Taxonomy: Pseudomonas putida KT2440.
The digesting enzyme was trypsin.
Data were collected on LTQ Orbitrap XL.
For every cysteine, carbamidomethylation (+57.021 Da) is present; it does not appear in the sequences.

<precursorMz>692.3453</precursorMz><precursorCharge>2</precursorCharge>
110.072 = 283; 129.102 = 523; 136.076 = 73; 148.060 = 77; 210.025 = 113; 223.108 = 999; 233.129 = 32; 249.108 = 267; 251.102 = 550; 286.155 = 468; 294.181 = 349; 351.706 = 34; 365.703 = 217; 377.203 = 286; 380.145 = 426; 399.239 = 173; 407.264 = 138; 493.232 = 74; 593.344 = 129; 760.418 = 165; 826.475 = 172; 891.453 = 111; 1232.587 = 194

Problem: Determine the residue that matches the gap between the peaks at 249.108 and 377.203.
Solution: A gap of 128.095 fits lysine (K), residue mass 128.095.

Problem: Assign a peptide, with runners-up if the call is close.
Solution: SYELMAQALKTE
Probability correct: 0.99

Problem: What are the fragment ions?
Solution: 136.08 [imm(Y)], 148.06 [y1], 223.11 [a2], 249.11 [y2], 251.10 [b2], 377.20 [y3], 380.15 [b3], 493.23 [b4], 760.42 [y7], 891.45 [y8]

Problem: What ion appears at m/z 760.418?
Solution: The peak at m/z 760.418 comes from y7, that is, the last 7 residues (AQALKTE), charge 1+.

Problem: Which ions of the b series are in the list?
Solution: b2, b3 and b4.

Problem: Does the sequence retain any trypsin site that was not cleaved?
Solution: Uncut after K10; total 1.

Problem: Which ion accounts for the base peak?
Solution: m/z 223.108 is identified as a2, representing the first 2 residues (SY), charge 1+, minus CO.